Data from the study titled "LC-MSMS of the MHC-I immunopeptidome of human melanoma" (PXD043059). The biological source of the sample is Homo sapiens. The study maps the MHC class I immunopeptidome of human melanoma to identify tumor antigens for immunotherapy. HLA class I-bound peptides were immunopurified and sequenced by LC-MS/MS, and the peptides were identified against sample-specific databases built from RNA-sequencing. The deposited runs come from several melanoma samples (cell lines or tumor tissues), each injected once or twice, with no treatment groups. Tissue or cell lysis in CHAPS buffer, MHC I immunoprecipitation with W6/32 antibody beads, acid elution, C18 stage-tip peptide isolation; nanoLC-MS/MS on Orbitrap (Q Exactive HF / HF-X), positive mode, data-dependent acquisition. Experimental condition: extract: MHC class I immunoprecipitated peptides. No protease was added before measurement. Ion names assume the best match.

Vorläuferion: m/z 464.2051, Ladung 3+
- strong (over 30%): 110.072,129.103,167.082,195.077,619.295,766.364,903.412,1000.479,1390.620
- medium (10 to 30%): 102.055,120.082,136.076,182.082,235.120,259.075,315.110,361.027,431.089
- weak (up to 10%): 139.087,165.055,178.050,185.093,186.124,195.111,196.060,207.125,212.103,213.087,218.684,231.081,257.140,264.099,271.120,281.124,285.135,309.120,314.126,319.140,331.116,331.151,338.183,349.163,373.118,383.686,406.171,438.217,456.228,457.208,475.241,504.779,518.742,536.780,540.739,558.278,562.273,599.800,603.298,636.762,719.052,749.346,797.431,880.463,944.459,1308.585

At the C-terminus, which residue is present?
Y, that is, tyrosine.

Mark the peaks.
a1 = 102.055, imm(H) = 110.072, imm(F) = 120.082, imm(Y) = 136.076, y1 = 182.082, PH-CO internal = 207.125, NP internal = 212.103, b2-CH4SO = 213.087, PH internal = 235.120, HF-CO internal = 257.140, b2-H2O = 259.075, HF internal = 285.135, y2 = 338.183, NPH internal = 349.163, b3-H2O = 373.118, y6++ = 383.686, y3 = 475.241, y4 = 562.273, y5 = 619.295, y6 = 766.364, y8 = 1000.479

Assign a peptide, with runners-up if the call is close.
1) EM[Oxidation]NPHFGSHRY, 99%